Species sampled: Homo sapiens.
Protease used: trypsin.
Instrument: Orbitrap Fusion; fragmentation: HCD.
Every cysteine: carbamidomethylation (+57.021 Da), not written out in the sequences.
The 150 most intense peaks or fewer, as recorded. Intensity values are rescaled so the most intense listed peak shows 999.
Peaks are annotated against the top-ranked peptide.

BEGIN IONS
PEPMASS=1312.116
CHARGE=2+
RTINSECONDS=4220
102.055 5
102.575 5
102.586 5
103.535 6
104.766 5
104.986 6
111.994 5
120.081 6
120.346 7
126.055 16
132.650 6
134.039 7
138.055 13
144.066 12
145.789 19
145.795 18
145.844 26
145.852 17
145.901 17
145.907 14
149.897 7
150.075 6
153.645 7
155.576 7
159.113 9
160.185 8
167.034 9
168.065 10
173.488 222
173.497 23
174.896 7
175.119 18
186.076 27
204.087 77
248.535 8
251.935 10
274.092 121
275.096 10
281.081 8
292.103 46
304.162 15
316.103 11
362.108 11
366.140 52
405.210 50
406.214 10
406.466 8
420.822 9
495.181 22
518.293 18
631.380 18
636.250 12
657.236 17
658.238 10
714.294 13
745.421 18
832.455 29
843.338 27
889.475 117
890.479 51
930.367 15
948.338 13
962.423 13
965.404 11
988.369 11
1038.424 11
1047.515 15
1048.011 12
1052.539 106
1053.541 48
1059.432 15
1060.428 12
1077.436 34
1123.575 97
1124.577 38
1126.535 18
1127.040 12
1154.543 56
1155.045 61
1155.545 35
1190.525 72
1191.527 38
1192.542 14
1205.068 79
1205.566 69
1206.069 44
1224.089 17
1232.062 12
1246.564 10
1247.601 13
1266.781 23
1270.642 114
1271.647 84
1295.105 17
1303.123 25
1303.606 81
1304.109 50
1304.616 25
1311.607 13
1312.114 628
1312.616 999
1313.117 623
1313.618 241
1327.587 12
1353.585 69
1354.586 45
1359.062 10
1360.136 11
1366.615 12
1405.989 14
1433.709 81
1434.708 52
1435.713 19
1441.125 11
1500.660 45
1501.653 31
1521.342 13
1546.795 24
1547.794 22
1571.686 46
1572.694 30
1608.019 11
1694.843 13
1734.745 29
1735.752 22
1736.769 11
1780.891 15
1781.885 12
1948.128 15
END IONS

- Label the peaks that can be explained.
  175.119 y1 +R | 304.162 y2 +E | 405.210 y3 +T | 518.293 y4 +L | 631.380 y5 +L | 745.421 y6 +N | 832.455 y7 +S | 889.475 y8 +G | 1052.539 y9 +Y | 1123.575 y10 +A | 1270.642 y11 +F | 1433.709 y12 +Y | 1546.795 y13 +L | 1780.891 y15 +SF | 1154.543 y20^2 | 1205.068 y21^2 +T | 714.294 b7 | 843.338 b8 +E | 930.367 b9 +S | 1077.436 b10 +F | 1190.525 b11 +L | 1353.585 b12 +Y | 1500.660 b13 +F | 1571.686 b14 +A | 1734.745 b15 +Y | 1059.432 b10-H2O | 1303.606 precursor-NH3^2 | 1312.114 precursor^2 | 102.055 imm. E | 120.081 imm. F | 406.214 y3 M+1 | 890.479 y8 M+1 | 1053.541 y9 M+1 | 1060.428 b10-H2O M+1 | 1124.577 y10 M+1 | 1155.045 y20^2 M+1 | 1155.545 y20^2 M+2 | 1191.527 b11 M+1 | 1205.566 y21^2 M+1 | 1206.069 y21^2 M+2 | 1271.647 y11 M+1 | 1304.109 precursor-NH3^2 M+1 | 1304.616 precursor-NH3^2 M+2 | 1312.616 precursor^2 M+1 | 1313.117 precursor^2 M+2 | 1313.618 precursor^2 M+3 | 1354.586 b12 M+1 | 1434.708 y12 M+1 | 1435.713 y12 M+2 | 1501.653 b13 M+1 | 1547.794 y13 M+1 | 1572.694 b14 M+1 | 1735.752 b15 M+1 | 1736.769 b15 M+2 | 1781.885 y15 M+1

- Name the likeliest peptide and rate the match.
  DVTGPDEESFLYFAYGSNLLTER (confidence 99%)

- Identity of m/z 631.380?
  Assignment for m/z 631.380: y5, i.e. the last 5 residues (LLTER), charge 1+.

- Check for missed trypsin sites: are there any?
  Missed cleavages: none.

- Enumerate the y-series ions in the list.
  y1, y2, y3, y4, y5, y6, y7, y8, y9, y10, y11, y12, y13, y15, y20 and y21.